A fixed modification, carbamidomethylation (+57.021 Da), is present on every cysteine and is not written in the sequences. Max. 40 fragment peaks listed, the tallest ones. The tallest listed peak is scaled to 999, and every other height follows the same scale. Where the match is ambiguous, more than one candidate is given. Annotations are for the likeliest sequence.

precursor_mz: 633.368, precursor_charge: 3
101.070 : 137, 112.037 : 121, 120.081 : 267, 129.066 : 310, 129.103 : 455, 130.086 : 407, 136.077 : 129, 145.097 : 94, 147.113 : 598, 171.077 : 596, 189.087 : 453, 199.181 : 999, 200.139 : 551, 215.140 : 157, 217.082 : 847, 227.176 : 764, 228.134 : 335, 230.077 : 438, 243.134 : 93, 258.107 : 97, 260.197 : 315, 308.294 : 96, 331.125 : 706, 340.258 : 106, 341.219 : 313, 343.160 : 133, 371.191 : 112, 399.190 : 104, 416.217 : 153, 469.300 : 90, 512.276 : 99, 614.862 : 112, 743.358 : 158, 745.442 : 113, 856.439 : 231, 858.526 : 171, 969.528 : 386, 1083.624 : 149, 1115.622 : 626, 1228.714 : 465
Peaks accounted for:
101.070 → imm Q
129.103 → y1-H2O
130.086 → y1-NH3
147.113 → y1
189.087 → a2
217.082 → b2
260.197 → y2
331.125 → b3
340.258 → internal ILI
341.219 → internal NIL
343.160 → internal DNI
371.191 → internal IEQ
469.300 → internal LIIE
614.862 → y10 2+
745.442 → y6
858.526 → y7
1115.622 → y9
1228.714 → y10
Peptide candidates:
  TDNILIIEQIEKDIIK, 99%
Formula: C85H148N20O28; Theoretical neutral mass: 1897.0772 Da; Share of listed intensity explained: 49%; Protein: Lipoprotein (TPE_2719, S6A5A2); Residues: 34-49; Precursor neutral mass: 1897.082 Da

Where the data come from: Recorded for this sample: organism: Treponema pedis; material: cell pellet. Digested with trypsin. Acquisition was done on Q Exactive.